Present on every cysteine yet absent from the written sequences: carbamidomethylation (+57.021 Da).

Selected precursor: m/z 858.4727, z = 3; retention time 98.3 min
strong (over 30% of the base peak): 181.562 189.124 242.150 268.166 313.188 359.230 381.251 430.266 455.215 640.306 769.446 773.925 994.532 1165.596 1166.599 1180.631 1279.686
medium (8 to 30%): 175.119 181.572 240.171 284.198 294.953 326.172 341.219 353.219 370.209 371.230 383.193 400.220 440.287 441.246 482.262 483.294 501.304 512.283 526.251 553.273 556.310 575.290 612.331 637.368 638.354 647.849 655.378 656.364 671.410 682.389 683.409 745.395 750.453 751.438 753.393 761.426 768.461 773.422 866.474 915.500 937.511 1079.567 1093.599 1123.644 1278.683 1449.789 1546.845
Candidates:
1. TVK[Acetyl]DK[Acetyl]IPDLEAVSVGAILSSYQR: fairly confident
Modified residues: acetylation on K3 and acetylation on K5; Theoretical neutral mass: 2572.3748 Da; Error: +8.3 ppm; Backbone bonds with an ion: 14 of 22; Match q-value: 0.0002; Protein: Diphthine--ammonia ligase (DPH6, Q12429); Residues: 101-123; Taxon: Saccharomyces cerevisiae; Precursor neutral mass: 2572.396 Da; Residues the ladder does not order: T1-K3, D4-K5, P7-E10, S20-Q22
What each peak is: 175.119 [y1] | 242.150 [internal-GAI] | 326.172 [internal-IPD] | 341.219 [internal-VGAI] | 353.219 [b3-H2O] | 371.230 [b3] | 381.251 [internal-K[Acetyl]IP] | 455.215 [internal-PDLE] | 482.262 [b8-H2O++] | 526.251 [internal-PDLEA] | 553.273 [y4] | 612.331 [b10++] | 638.354 [b5-H2O] | 640.306 [y5] | 647.849 [b11++] | 656.364 [b5] | 751.438 [b6-H2O] | 753.393 [y6] | 769.446 [b6] | 866.474 [y7] | 937.511 [y8] | 994.532 [y9] | 1093.599 [y10] | 1180.631 [y11]

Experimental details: Organism of origin: Saccharomyces cerevisiae. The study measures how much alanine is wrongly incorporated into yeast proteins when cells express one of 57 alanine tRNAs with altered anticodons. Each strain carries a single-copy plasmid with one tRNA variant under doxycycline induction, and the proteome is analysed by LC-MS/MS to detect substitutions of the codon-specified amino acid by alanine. Recorded for this sample: material: cells; medium: medium lacking leucine and uracil. For digestion, trypsin was used. The peptide ions were fragmented by HCD; the mass spectrometer was Orbitrap Eclipse.